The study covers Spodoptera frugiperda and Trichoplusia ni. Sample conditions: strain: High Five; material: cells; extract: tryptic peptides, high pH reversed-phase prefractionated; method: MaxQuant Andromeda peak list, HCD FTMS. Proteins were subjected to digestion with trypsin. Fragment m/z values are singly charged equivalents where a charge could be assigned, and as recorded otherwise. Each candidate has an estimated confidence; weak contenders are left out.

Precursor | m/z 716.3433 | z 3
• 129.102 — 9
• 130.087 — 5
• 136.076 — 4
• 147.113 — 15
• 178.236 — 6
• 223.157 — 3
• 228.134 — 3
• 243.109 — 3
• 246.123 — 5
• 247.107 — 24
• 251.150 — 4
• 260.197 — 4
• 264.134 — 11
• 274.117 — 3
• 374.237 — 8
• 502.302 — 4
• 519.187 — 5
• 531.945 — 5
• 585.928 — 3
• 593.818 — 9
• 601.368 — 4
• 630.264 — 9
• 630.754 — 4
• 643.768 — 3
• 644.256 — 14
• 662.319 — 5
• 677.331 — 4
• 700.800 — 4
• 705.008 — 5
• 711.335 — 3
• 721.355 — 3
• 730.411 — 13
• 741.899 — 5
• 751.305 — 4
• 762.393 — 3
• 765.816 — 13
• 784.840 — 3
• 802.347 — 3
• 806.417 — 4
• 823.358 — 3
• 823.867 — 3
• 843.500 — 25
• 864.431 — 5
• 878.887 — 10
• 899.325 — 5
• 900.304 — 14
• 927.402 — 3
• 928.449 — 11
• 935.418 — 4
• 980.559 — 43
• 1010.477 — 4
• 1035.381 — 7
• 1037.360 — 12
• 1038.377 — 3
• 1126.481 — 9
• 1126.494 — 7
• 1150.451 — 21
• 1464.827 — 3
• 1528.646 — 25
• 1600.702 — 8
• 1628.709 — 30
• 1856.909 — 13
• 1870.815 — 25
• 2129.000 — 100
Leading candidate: QYEDEHDHLHLEVQNIK - 99%
Modified residues: none; Chemical formula: C93H139N27O32; Error: +0.1 ppm; Share of listed intensity explained: 57%; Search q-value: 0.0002; Source protein: Laminin subunit gamma-1 (LOC113499965, A0A7E5W6Z5); Location: 1593-1609; Protein's organism: Trichoplusia ni; Order not fixed by the main ion series: Q1-Y2, E3-D4, H6-L9
Peak annotations: y1-H2O = 129.102, y1-NH3 = 130.087, imm Y = 136.076, y1 = 147.113, internal HL-CO = 223.157, internal VQ = 228.134, internal QN = 243.109, internal HL = 251.150, y2 = 260.197, a2 = 264.134, b2-H2O = 274.117, y3 = 374.237, y4 = 502.302, b8-NH3++ = 519.187, y5 = 601.368, b10-H2O++ = 643.768, b10-NH3++ = 644.256, b11-NH3++ = 700.800, y6 = 730.411, y12++ = 741.899, y13++ = 806.417, b13++ = 823.358, b13++ isotope = 823.867, y7 = 843.500, b14-NH3++ = 878.887, b7-H2O = 899.325, b7-NH3 = 900.304, y15++ = 928.449, b15-H2O++ = 935.418, y8 = 980.559, b8-NH3 = 1037.360, b9-NH3 = 1150.451, b12-H2O = 1528.646, b13-NH3 = 1628.709, b15-NH3 = 1870.815